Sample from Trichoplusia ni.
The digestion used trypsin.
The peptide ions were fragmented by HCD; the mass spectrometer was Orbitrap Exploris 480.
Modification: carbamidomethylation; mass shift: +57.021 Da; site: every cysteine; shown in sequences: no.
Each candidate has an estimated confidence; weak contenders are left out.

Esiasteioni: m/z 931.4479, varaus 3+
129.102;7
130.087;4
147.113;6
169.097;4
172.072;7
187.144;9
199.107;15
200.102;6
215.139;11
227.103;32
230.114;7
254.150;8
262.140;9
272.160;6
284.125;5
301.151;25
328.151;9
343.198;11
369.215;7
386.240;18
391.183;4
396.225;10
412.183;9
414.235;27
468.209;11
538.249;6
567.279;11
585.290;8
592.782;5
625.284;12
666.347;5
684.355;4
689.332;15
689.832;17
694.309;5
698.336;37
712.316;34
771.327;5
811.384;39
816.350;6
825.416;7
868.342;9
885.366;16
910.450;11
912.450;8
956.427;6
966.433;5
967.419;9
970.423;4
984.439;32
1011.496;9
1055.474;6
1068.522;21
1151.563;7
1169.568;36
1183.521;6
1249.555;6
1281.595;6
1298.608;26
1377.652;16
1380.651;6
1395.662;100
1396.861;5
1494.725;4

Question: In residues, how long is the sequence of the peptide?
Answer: Residues: 28.

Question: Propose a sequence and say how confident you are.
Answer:
1. LTGAAPADQSTNGNVPETGTVVSSFEDK [99%]

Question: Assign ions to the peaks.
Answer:
y1-18 129.10
y1-17 130.09
y1 147.11
int. AP 169.10
int. NG 172.07
a2 187.14
int. PE-28 199.11
int. GAA 200.10
b2 215.14
int. PE 227.10
int. TGA 230.11
b3-18 254.15
y2 262.14
b3 272.16
int. PAD 284.13
int. TGAA 301.15
int. PET 328.15
b4 343.20
a5 386.24
y3 391.18
b5-18 396.23
int. PADQ 412.18
b5 414.24
y4 538.25
y11^2 585.29
y5 625.28
y13-18^2 689.33
y13-18^2+i 689.83
y6-18 694.31
y13^2 698.34
y6 712.32
y7 811.38
b9 825.42
y8 910.45
b10 912.45
y9 1011.50
y10 1068.52
y11-18 1151.56
y11 1169.57
b14 1298.61
y13-18 1377.65
b15-17 1380.65
y13 1395.66
b16 1494.73

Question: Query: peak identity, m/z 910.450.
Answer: m/z 910.450 is y8: the last 8 residues (VVSSFEDK), charge 1+.

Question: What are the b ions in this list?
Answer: b2, b3, b4, b5, b9, b10, b14 and b16.